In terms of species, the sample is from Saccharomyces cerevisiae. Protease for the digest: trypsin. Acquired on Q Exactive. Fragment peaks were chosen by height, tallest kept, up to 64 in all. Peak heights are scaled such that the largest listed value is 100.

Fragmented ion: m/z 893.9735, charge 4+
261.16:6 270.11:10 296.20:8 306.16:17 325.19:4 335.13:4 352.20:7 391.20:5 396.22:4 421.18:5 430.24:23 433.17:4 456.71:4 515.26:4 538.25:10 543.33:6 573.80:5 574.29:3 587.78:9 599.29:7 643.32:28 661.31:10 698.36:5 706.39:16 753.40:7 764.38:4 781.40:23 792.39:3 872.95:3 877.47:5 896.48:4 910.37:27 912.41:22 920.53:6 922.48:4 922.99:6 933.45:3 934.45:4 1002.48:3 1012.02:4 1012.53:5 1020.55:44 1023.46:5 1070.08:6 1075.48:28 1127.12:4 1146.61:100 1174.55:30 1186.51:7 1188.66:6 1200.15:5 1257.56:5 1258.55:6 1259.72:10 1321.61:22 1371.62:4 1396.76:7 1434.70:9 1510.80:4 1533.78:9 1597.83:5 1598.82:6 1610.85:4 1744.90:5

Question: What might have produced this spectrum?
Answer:
  THLYQPGDYVFLVPVVFSNHIPETIYLPSAR [0.99]

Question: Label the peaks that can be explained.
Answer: 430.24 [y4]; 543.33 [y5]; 706.39 [y6]; 920.53 [y8]; 1146.61 [y10]; 1396.76 [y12]; 1510.80 [y13]; 1597.83 [y14]; 1744.90 [y15]; 872.95 [y15 2+]; 922.48 [y16 2+]; 1020.55 [y18 2+]; 1070.08 [y19 2+]; 1200.15 [y21 2+]; 352.20 [b3]; 515.26 [b4]; 643.32 [b5]; 912.41 [b8]; 456.71 [b8 2+]; 1075.48 [b9]; 538.25 [b9 2+]; 1174.55 [b10]; 587.78 [b10 2+]; 1321.61 [b11]; 661.31 [b11 2+]; 1434.70 [b12]; 1533.78 [b13]; 1012.02 [y18-NH3 2+]; 261.16 [int(FL)]; 270.11 [int(PGD)]; 296.20 [int(VPV)]; 433.17 [int(PGDY)]; 922.99 [y16 2+ isotope]; 1012.53 [y18-NH3 2+ isotope]; 1598.82 [y14 isotope]

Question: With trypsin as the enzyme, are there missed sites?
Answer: It has none.